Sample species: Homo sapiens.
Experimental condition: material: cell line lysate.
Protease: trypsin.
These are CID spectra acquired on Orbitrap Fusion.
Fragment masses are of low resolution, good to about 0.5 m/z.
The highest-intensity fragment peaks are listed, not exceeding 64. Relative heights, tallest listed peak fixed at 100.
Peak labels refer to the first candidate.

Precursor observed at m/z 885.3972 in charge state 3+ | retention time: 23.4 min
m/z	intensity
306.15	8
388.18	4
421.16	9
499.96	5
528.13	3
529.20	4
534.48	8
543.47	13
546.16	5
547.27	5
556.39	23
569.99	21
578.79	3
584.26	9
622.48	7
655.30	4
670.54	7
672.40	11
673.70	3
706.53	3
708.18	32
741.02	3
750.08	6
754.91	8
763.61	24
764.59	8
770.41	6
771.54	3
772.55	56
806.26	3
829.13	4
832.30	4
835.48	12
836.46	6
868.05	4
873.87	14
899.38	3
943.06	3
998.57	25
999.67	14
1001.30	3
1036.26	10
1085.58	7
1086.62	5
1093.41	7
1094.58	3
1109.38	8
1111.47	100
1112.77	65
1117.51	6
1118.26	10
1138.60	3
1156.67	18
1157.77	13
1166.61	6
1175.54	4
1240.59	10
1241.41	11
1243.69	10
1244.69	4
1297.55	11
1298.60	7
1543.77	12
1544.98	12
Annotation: 306.15 y2 +MR, 421.16 y3 +D, 584.26 y4 +Y, 655.30 y5 +A, 770.41 y6 +D, 899.38 y7 +E, 1111.47 y9 +PD, 556.39 y9^2+, 1297.55 y11 +GE, 706.53 y12^2+ +N, 750.08 y13^2+ +S, 829.13 y15^2+ +SA, 1112.77 y19^2+, 543.47 b3 +(tmt)-TVI, 672.40 b4 +E, 835.48 b5 +Y, 998.57 b6 +Y, 1085.58 b7 +S, 1156.67 b8 +A, 1243.69 b9 +S, 708.18 b11^2+ +NG, 1543.77 b12 +E, 772.55 b12^2+, 943.06 b15^2+ +PDE, 1036.26 b17^2+ +DA, 1117.51 b18^2+ +Y, 1093.41 y9-18, 1138.60 b8-18, 670.54 b10-18^2+, 763.61 b12-18^2+, 1240.59 y10 or b20^2+, 771.54 y6 isotope, 836.46 b5 isotope, 999.67 b6 isotope, 1086.62 b7 isotope, 1094.58 y9-18 isotope, 1157.77 b8 isotope, 1244.69 b9 isotope, 1298.60 y11 isotope
Sequences that fit:
* (tmt)-TVIEYYSASNGEPDEDAYDMR, probability 99%
PTMs: a TMT 6/10/11-plex tag on the N-terminus
Monoisotopic mass: 2653.1693 Da
Error: +0.2 ppm
Explained intensity: 78%
Protein: N-alpha-acetyltransferase 20 (NAA20, P61599)
Protein positions: 133-153
Measured neutral mass: 2653.170 Da
Stretches of unproven order: T1-V2, P13-D14, M20-R21